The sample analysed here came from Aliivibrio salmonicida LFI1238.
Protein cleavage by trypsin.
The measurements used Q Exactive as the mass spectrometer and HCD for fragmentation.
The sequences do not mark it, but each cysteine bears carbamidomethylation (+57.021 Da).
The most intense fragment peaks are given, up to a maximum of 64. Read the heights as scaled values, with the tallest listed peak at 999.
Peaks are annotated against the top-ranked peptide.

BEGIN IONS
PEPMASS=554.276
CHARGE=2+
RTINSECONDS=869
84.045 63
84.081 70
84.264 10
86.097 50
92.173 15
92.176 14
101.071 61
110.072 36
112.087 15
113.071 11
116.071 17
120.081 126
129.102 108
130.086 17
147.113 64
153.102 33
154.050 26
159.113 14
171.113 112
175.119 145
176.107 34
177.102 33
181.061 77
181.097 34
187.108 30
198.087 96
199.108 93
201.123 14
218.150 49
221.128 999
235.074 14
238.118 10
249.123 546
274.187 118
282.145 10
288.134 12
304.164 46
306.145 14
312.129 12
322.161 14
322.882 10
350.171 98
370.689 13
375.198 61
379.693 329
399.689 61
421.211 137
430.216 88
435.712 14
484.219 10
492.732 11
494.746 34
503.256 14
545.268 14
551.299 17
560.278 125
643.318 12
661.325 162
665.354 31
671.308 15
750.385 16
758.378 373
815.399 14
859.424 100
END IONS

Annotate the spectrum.
- 175.12: y1
- 304.16: y2
- 375.20: y3
- 503.26: y4
- 560.28: y5
- 661.33: y6
- 758.38: y7
- 379.69: y7++
- 859.42: y8
- 430.22: y8++
- 249.12: b2
- 350.17: b3
- 643.32: y6-H2O
- 322.16: y6-H2O++
- 370.69: y7-H2O++
- 421.21: y8-H2O++
- 494.75: y9-H2O++
- 221.13: a2
- 545.27: parent-H2O++
- 171.11: int TP-CO
- 181.10: int TP-H2O
- 199.11: int TP
- 84.05: imm. E-H2O
- 101.07: imm. Q
- 112.09: imm. R-NH3
- 120.08: imm. F

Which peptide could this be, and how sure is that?
1) TFTPTGQAER	near certain, 99%